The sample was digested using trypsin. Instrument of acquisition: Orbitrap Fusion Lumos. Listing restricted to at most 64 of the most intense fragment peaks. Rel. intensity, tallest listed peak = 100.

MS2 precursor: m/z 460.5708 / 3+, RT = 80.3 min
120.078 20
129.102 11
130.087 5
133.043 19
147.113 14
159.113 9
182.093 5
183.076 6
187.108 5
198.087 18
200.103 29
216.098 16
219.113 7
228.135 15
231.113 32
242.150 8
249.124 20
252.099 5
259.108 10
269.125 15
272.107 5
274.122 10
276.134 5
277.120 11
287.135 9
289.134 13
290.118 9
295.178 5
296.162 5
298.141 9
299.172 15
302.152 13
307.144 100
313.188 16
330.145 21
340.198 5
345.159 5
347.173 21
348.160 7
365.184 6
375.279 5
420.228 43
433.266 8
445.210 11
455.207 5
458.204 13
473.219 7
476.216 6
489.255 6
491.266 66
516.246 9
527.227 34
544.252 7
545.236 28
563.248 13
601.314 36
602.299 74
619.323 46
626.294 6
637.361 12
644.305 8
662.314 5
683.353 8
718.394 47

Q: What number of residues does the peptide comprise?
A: Peptide length = 12 residues.

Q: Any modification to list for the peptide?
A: Yes, the peptide carries carbamidomethylation on C11.

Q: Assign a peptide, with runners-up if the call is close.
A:
#1 EFAQSVVQALC[+57.0215]K 99%

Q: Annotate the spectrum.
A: y1-H2O 129.102, y1-NH3 130.087, immonium C(cam) 133.043, y1 147.113, int SV-CO 159.113, int SV 187.108, int QS-H2O 198.087, int AQ 200.103, int QS 216.098, int FA 219.113, int VQ 228.135, a2 249.124, b2-H2O 259.108, int AQS-H2O 269.125, int LC[+57.0215] 274.122, b2 277.120, int AQS 287.135, y2-H2O 289.134, y2-NH3 290.118, int VQA 299.172, y2 307.144, int QAL 313.188, b3-H2O 330.145, int ALC[+57.0215] 345.159, int FAQ 347.173, b3 348.160, y3 420.228, b4-H2O 458.204, int QALC[+57.0215] 473.219, b4 476.216, y4 491.266, b5-H2O 545.236, b5 563.248, y5-NH3 602.299, y5 619.323, b6-H2O 644.305, b6 662.314, y6 718.394

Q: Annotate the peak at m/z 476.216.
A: m/z 476.216 is labelled b4, which refers to the first 4 residues (EFAQ), charge 1+.

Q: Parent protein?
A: Cytosol aminopeptidase (g.22071, A0A1B6F9Z0, Cuerna arida), residues 237 to 248; the same sequence is also encoded elsewhere (other genes: 1).

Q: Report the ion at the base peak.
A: At m/z 307.144 the ion is y2, which denotes the last 2 residues (CK), charge 1+.